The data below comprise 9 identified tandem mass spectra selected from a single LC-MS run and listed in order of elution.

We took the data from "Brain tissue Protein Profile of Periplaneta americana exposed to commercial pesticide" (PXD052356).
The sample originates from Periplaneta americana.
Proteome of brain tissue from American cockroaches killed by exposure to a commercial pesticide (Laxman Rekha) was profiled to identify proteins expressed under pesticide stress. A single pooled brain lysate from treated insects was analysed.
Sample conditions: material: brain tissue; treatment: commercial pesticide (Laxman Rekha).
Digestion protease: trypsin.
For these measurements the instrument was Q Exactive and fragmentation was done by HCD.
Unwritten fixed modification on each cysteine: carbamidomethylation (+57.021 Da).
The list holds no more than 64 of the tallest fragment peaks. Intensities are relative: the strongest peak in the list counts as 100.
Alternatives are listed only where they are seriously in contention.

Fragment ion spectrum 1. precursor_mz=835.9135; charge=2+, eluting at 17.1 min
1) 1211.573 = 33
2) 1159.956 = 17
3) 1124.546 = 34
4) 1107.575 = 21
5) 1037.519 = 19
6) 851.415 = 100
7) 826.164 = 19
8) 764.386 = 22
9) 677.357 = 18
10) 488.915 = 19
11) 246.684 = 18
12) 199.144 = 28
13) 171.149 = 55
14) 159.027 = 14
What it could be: {"VVSSSSSSVSSSVTSQR": "very likely"}
Explained intensity: 74%
From protein: Uncharacterized protein (ANN_06631, A0ABQ8TE84)
Measured neutral mass: 1669.812 Da
Peaks accounted for:
1) 1211.573 = 33 [y12]
2) 1159.956 = 17 [?]
3) 1124.546 = 34 [y11]
4) 1107.575 = 21 [?]
5) 1037.519 = 19 [y10]
6) 851.415 = 100 [y8]
7) 826.164 = 19 [?]
8) 764.386 = 22 [y7]
9) 677.357 = 18 [y6]
10) 488.915 = 19 [?]
11) 246.684 = 18 [?]
12) 199.144 = 28 [b2]
13) 171.149 = 55 [a2]
14) 159.027 = 14 [?]

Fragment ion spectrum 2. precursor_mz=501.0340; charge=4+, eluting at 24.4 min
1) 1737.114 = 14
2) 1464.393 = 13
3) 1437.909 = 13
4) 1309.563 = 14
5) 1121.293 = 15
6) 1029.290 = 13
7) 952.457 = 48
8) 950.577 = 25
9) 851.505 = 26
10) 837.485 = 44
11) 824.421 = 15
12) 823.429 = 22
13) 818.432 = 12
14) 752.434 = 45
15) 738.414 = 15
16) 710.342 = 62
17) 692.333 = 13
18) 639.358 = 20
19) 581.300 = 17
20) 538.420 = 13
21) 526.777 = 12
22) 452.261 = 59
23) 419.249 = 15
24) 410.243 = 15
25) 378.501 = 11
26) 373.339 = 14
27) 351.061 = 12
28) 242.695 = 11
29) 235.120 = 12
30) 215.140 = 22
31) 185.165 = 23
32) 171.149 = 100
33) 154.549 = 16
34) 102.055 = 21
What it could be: {"VVVRPAGSALVELEEPHAK": "very likely"}
Explained intensity: 55%
From protein: Uncharacterized protein (ANN_24565, A0ABQ8S3M0)
Measured neutral mass: 2000.107 Da
Peaks accounted for:
1) 1737.114 = 14 [?]
2) 1464.393 = 13 [?]
3) 1437.909 = 13 [?]
4) 1309.563 = 14 [?]
5) 1121.293 = 15 [?]
6) 1029.290 = 13 [?]
7) 952.457 = 48 [y8]
8) 950.577 = 25 [b10]
9) 851.505 = 26 [?]
10) 837.485 = 44 [b9]
11) 824.421 = 15 [?]
12) 823.429 = 22 [y7]
13) 818.432 = 12 [?]
14) 752.434 = 45 [?]
15) 738.414 = 15 [?]
16) 710.342 = 62 [y6]
17) 692.333 = 13 [y6-H2O]
18) 639.358 = 20 [?]
19) 581.300 = 17 [y5]
20) 538.420 = 13 [?]
21) 526.777 = 12 [?]
22) 452.261 = 59 [y4]
23) 419.249 = 15 [b9++]
24) 410.243 = 15 [b9-H2O++]
25) 378.501 = 11 [?]
26) 373.339 = 14 [?]
27) 351.061 = 12 [?]
28) 242.695 = 11 [?]
29) 235.120 = 12 [?]
30) 215.140 = 22 [?]
31) 185.165 = 23 [?]
32) 171.149 = 100 [a2]
33) 154.549 = 16 [?]
34) 102.055 = 21 [immonium E]

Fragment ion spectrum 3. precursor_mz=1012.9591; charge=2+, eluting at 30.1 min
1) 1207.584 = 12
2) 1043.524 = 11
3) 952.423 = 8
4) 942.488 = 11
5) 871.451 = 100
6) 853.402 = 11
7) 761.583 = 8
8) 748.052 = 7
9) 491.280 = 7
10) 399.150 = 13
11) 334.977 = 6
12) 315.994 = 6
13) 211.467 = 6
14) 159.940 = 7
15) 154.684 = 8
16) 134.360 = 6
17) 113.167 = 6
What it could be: {"GFDPGEDTYTAPPADGSSLK": "very likely"}
Explained intensity: 65%
From protein: Aconitate hydratase, mitochondrial (ACO2, A0ABQ8T915)
Measured neutral mass: 2023.904 Da
Peaks accounted for:
1) 1207.584 = 12 [?]
2) 1043.524 = 11 [y11]
3) 952.423 = 8 [?]
4) 942.488 = 11 [y10]
5) 871.451 = 100 [y9]
6) 853.402 = 11 [y17++]
7) 761.583 = 8 [?]
8) 748.052 = 7 [?]
9) 491.280 = 7 [y5]
10) 399.150 = 13 [int(DPGE)]
11) 334.977 = 6 [?]
12) 315.994 = 6 [?]
13) 211.467 = 6 [?]
14) 159.940 = 7 [?]
15) 154.684 = 8 [?]
16) 134.360 = 6 [?]
17) 113.167 = 6 [?]

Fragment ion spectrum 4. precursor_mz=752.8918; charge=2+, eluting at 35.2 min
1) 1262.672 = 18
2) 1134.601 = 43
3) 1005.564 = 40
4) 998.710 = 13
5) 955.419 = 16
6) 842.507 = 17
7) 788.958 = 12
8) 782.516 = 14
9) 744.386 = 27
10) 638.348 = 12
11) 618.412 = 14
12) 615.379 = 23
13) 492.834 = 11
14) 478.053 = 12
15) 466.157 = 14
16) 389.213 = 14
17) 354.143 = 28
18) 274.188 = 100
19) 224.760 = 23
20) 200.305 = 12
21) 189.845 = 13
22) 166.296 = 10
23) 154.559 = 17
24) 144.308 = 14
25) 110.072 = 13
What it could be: {"QNQEYQVLLDVR": "near certain"}
Explained intensity: 59%
Measured neutral mass: 1503.769 Da
Peaks accounted for:
1) 1262.672 = 18 [y10]
2) 1134.601 = 43 [y9]
3) 1005.564 = 40 [y8]
4) 998.710 = 13 [?]
5) 955.419 = 16 [?]
6) 842.507 = 17 [y7]
7) 788.958 = 12 [?]
8) 782.516 = 14 [?]
9) 744.386 = 27 [precursor-NH3++]
10) 638.348 = 12 [?]
11) 618.412 = 14 [?]
12) 615.379 = 23 [y5]
13) 492.834 = 11 [?]
14) 478.053 = 12 [?]
15) 466.157 = 14 [?]
16) 389.213 = 14 [y3]
17) 354.143 = 28 [b3-NH3]
18) 274.188 = 100 [y2]
19) 224.760 = 23 [?]
20) 200.305 = 12 [?]
21) 189.845 = 13 [?]
22) 166.296 = 10 [?]
23) 154.559 = 17 [?]
24) 144.308 = 14 [?]
25) 110.072 = 13 [?]

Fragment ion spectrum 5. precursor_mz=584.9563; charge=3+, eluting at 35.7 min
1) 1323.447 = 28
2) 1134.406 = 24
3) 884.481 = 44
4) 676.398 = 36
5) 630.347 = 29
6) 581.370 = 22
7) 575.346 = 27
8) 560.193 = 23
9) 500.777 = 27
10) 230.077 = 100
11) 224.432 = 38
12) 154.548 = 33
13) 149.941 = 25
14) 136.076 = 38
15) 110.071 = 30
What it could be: {"DNYTFDIAHTSVLTR": "very likely"}
Explained intensity: 58%
From protein: Phosphoglycerate mutase (PGAM2, A0ABQ8TTT6)
Measured neutral mass: 1751.847 Da
Peaks accounted for:
1) 1323.447 = 28 [?]
2) 1134.406 = 24 [?]
3) 884.481 = 44 [y8]
4) 676.398 = 36 [y6]
5) 630.347 = 29 [y11++]
6) 581.370 = 22 [?]
7) 575.346 = 27 [y5]
8) 560.193 = 23 [?]
9) 500.777 = 27 [?]
10) 230.077 = 100 [b2]
11) 224.432 = 38 [?]
12) 154.548 = 33 [?]
13) 149.941 = 25 [?]
14) 136.076 = 38 [immonium Y]
15) 110.071 = 30 [immonium H]

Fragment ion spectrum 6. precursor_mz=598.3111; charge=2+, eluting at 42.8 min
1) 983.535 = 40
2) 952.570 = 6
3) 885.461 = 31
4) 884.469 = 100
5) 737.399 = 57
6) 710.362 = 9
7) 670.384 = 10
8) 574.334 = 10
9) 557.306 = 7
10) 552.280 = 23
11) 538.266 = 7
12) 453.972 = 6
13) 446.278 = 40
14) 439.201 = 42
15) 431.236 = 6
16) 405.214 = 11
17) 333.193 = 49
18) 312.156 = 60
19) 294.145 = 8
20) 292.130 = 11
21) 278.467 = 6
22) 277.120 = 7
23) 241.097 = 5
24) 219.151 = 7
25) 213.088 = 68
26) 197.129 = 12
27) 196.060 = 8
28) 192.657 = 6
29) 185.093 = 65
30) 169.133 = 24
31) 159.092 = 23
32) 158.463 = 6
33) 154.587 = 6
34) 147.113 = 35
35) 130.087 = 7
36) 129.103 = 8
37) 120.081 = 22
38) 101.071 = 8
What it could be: {"DPVFYQLWK": "near certain"}
Explained intensity: 86%
Measured neutral mass: 1194.608 Da
Peaks accounted for:
1) 983.535 = 40 [y7]
2) 952.570 = 6 [?]
3) 885.461 = 31 [?]
4) 884.469 = 100 [y6]
5) 737.399 = 57 [y5]
6) 710.362 = 9 [?]
7) 670.384 = 10 [?]
8) 574.334 = 10 [y4]
9) 557.306 = 7 [y4-NH3]
10) 552.280 = 23 [int(FYQL)]
11) 538.266 = 7 [int(VFYQ)]
12) 453.972 = 6 [?]
13) 446.278 = 40 [y3]
14) 439.201 = 42 [int(FYQ)]
15) 431.236 = 6 [?]
16) 405.214 = 11 [int(YQL)]
17) 333.193 = 49 [y2]
18) 312.156 = 60 [b3]
19) 294.145 = 8 [b3-H2O]
20) 292.130 = 11 [int(YQ)]
21) 278.467 = 6 [?]
22) 277.120 = 7 [?]
23) 241.097 = 5 [?]
24) 219.151 = 7 [?]
25) 213.088 = 68 [b2]
26) 197.129 = 12 [int(PV)]
27) 196.060 = 8 [?]
28) 192.657 = 6 [?]
29) 185.093 = 65 [a2]
30) 169.133 = 24 [int(PV-CO)]
31) 159.092 = 23 [immonium W]
32) 158.463 = 6 [?]
33) 154.587 = 6 [?]
34) 147.113 = 35 [y1]
35) 130.087 = 7 [y1-NH3]
36) 129.103 = 8 [y1-H2O]
37) 120.081 = 22 [immonium F]
38) 101.071 = 8 [immonium Q]

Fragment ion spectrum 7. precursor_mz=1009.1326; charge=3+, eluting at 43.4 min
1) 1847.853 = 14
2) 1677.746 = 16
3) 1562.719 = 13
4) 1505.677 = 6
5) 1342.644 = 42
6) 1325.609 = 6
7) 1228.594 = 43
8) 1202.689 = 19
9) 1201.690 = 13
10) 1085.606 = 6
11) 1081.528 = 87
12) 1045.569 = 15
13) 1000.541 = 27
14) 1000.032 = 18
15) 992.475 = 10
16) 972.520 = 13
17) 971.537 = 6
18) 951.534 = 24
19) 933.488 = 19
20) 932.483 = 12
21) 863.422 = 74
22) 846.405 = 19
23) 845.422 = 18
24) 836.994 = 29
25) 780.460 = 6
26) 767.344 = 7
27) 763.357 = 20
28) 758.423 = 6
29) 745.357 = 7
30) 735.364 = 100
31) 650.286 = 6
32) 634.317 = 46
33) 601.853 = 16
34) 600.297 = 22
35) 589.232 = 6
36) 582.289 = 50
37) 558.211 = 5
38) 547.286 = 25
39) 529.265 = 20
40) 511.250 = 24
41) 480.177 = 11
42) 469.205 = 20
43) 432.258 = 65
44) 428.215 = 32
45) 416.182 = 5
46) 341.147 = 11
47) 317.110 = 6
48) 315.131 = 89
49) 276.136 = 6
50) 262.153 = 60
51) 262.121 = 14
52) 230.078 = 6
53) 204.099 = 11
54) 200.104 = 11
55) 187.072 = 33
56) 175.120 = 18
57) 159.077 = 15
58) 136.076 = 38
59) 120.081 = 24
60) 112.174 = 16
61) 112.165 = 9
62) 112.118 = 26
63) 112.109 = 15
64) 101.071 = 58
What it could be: {"DAQITAYSNDVGLDGYNFAFQTSDGISR": "near certain"}
Explained intensity: 76%
From protein: Uncharacterized protein (ANN_00955, A0ABQ8TUP0)
Measured neutral mass: 3024.376 Da
Peaks accounted for:
1) 1847.853 = 14 [y17]
2) 1677.746 = 16 [y15]
3) 1562.719 = 13 [y14]
4) 1505.677 = 6 [y13]
5) 1342.644 = 42 [y12]
6) 1325.609 = 6 [y12-NH3]
7) 1228.594 = 43 [y11]
8) 1202.689 = 19 [?]
9) 1201.690 = 13 [?]
10) 1085.606 = 6 [?]
11) 1081.528 = 87 [y10]
12) 1045.569 = 15 [?]
13) 1000.541 = 27 [?]
14) 1000.032 = 18 [?]
15) 992.475 = 10 [y9-H2O]
16) 972.520 = 13 [?]
17) 971.537 = 6 [?]
18) 951.534 = 24 [?]
19) 933.488 = 19 [?]
20) 932.483 = 12 [?]
21) 863.422 = 74 [y8]
22) 846.405 = 19 [y8-NH3]
23) 845.422 = 18 [y8-H2O]
24) 836.994 = 29 [?]
25) 780.460 = 6 [?]
26) 767.344 = 7 [?]
27) 763.357 = 20 [b7]
28) 758.423 = 6 [?]
29) 745.357 = 7 [b7-H2O]
30) 735.364 = 100 [y7]
31) 650.286 = 6 [?]
32) 634.317 = 46 [y6]
33) 601.853 = 16 [?]
34) 600.297 = 22 [b6]
35) 589.232 = 6 [?]
36) 582.289 = 50 [b6-H2O]
37) 558.211 = 5 [?]
38) 547.286 = 25 [y5]
39) 529.265 = 20 [b5]
40) 511.250 = 24 [b5-H2O]
41) 480.177 = 11 [int(YSND)]
42) 469.205 = 20 [?]
43) 432.258 = 65 [y4]
44) 428.215 = 32 [b4]
45) 416.182 = 5 [?]
46) 341.147 = 11 [?]
47) 317.110 = 6 [int(SND)]
48) 315.131 = 89 [b3]
49) 276.136 = 6 [int(FQ)]
50) 262.153 = 60 [y2]
51) 262.121 = 14 [int(NF)]
52) 230.078 = 6 [int(ND)]
53) 204.099 = 11 [?]
54) 200.104 = 11 [int(AQ)]
55) 187.072 = 33 [b2]
56) 175.120 = 18 [y1]
57) 159.077 = 15 [a2]
58) 136.076 = 38 [immonium Y]
59) 120.081 = 24 [immonium F]
60) 112.174 = 16 [?]
61) 112.165 = 9 [?]
62) 112.118 = 26 [?]
63) 112.109 = 15 [?]
64) 101.071 = 58 [immonium Q]

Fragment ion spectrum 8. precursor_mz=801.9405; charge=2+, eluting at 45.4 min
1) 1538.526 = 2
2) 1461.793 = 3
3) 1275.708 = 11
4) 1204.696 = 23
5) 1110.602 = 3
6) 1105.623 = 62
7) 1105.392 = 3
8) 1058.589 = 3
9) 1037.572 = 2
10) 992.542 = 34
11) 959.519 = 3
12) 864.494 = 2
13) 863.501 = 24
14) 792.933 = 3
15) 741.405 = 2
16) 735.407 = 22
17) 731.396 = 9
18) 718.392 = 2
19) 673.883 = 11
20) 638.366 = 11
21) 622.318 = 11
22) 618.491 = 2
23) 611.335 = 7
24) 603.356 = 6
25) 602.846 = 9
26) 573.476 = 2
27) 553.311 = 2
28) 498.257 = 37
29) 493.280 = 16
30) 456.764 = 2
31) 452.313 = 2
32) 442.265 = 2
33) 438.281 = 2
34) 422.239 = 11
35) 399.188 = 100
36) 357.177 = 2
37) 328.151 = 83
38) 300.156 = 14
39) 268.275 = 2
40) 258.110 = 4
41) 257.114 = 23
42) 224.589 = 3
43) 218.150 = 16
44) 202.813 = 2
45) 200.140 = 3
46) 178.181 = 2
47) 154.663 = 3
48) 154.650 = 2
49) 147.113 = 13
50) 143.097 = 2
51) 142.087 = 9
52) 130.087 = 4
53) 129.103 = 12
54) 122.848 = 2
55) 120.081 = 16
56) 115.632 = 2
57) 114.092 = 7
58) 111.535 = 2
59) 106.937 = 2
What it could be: {"[+42.0106]-VDAAVLEKLEAGFAK": "near certain"}
Explained intensity: 92%
Measured neutral mass: 1601.866 Da
Peaks accounted for:
1) 1538.526 = 2 [?]
2) 1461.793 = 3 [y14]
3) 1275.708 = 11 [y12]
4) 1204.696 = 23 [y11]
5) 1110.602 = 3 [b10]
6) 1105.623 = 62 [y10]
7) 1105.392 = 3 [?]
8) 1058.589 = 3 [?]
9) 1037.572 = 2 [?]
10) 992.542 = 34 [y9]
11) 959.519 = 3 [?]
12) 864.494 = 2 [?]
13) 863.501 = 24 [y8]
14) 792.933 = 3 [precursor-H2O++]
15) 741.405 = 2 [?]
16) 735.407 = 22 [y7]
17) 731.396 = 9 [y14++]
18) 718.392 = 2 [?]
19) 673.883 = 11 [y13++]
20) 638.366 = 11 [y12++]
21) 622.318 = 11 [y6]
22) 618.491 = 2 [?]
23) 611.335 = 7 [b6]
24) 603.356 = 6 [?]
25) 602.846 = 9 [y11++]
26) 573.476 = 2 [?]
27) 553.311 = 2 [y10++]
28) 498.257 = 37 [b5]
29) 493.280 = 16 [y5]
30) 456.764 = 2 [?]
31) 452.313 = 2 [?]
32) 442.265 = 2 [int(KLEA)]
33) 438.281 = 2 [?]
34) 422.239 = 11 [y4]
35) 399.188 = 100 [b4]
36) 357.177 = 2 [int(DAAV)]
37) 328.151 = 83 [b3]
38) 300.156 = 14 [a3]
39) 268.275 = 2 [?]
40) 258.110 = 4 [int(DAA)]
41) 257.114 = 23 [b2]
42) 224.589 = 3 [?]
43) 218.150 = 16 [y2]
44) 202.813 = 2 [?]
45) 200.140 = 3 [y2-H2O]
46) 178.181 = 2 [?]
47) 154.663 = 3 [?]
48) 154.650 = 2 [?]
49) 147.113 = 13 [y1]
50) 143.097 = 2 [?]
51) 142.087 = 9 [b1]
52) 130.087 = 4 [y1-NH3]
53) 129.103 = 12 [y1-H2O]
54) 122.848 = 2 [?]
55) 120.081 = 16 [immonium F]
56) 115.632 = 2 [?]
57) 114.092 = 7 [a1]
58) 111.535 = 2 [?]
59) 106.937 = 2 [?]

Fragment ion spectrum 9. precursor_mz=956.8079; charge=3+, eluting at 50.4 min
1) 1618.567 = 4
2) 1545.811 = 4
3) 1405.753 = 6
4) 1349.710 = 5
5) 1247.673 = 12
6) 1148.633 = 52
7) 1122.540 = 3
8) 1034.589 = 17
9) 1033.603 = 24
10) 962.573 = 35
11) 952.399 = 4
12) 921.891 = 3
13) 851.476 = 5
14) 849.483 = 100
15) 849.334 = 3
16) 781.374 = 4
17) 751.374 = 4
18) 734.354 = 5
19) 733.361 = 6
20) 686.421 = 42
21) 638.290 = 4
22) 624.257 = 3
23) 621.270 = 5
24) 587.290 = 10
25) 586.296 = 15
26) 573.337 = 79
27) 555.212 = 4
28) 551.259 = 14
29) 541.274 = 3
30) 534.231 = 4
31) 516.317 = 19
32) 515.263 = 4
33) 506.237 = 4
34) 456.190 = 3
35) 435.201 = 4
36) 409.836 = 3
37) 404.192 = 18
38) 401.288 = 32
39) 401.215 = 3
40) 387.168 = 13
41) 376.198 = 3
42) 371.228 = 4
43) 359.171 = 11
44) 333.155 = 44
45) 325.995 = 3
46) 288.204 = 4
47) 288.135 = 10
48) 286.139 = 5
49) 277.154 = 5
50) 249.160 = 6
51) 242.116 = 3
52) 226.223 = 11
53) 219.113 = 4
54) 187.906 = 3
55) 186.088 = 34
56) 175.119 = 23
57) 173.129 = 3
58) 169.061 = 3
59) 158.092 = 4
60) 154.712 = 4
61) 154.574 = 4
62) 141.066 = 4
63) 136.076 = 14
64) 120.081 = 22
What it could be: {"ANFAFSIYDFEGTGTVDAIYLGDILR": "near certain"}
Explained intensity: 79%
From protein: Myosin light chain alkali (G8XWV3)
Measured neutral mass: 2867.402 Da
Peaks accounted for:
1) 1618.567 = 4 [?]
2) 1545.811 = 4 [y15-H2O]
3) 1405.753 = 6 [y13]
4) 1349.710 = 5 [?]
5) 1247.673 = 12 [?]
6) 1148.633 = 52 [y10]
7) 1122.540 = 3 [?]
8) 1034.589 = 17 [?]
9) 1033.603 = 24 [y9]
10) 962.573 = 35 [y8]
11) 952.399 = 4 [?]
12) 921.891 = 3 [?]
13) 851.476 = 5 [?]
14) 849.483 = 100 [y7]
15) 849.334 = 3 [?]
16) 781.374 = 4 [?]
17) 751.374 = 4 [b7]
18) 734.354 = 5 [b7-NH3]
19) 733.361 = 6 [b7-H2O]
20) 686.421 = 42 [y6]
21) 638.290 = 4 [b6]
22) 624.257 = 3 [?]
23) 621.270 = 5 [b6-NH3]
24) 587.290 = 10 [?]
25) 586.296 = 15 [?]
26) 573.337 = 79 [y5]
27) 555.212 = 4 [int(YDFE)]
28) 551.259 = 14 [b5]
29) 541.274 = 3 [?]
30) 534.231 = 4 [b5-NH3]
31) 516.317 = 19 [y4]
32) 515.263 = 4 [?]
33) 506.237 = 4 [?]
34) 456.190 = 3 [?]
35) 435.201 = 4 [?]
36) 409.836 = 3 [?]
37) 404.192 = 18 [b4]
38) 401.288 = 32 [y3]
39) 401.215 = 3 [?]
40) 387.168 = 13 [b4-NH3]
41) 376.198 = 3 [a4]
42) 371.228 = 4 [?]
43) 359.171 = 11 [?]
44) 333.155 = 44 [b3]
45) 325.995 = 3 [?]
46) 288.204 = 4 [y2]
47) 288.135 = 10 [?]
48) 286.139 = 5 [int(VDA)]
49) 277.154 = 5 [int(IY)]
50) 249.160 = 6 [int(IY-CO)]
51) 242.116 = 3 [?]
52) 226.223 = 11 [?]
53) 219.113 = 4 [int(FA)]
54) 187.906 = 3 [?]
55) 186.088 = 34 [b2]
56) 175.119 = 23 [y1]
57) 173.129 = 3 [?]
58) 169.061 = 3 [b2-NH3]
59) 158.092 = 4 [a2]
60) 154.712 = 4 [?]
61) 154.574 = 4 [?]
62) 141.066 = 4 [?]
63) 136.076 = 14 [immonium Y]
64) 120.081 = 22 [immonium F]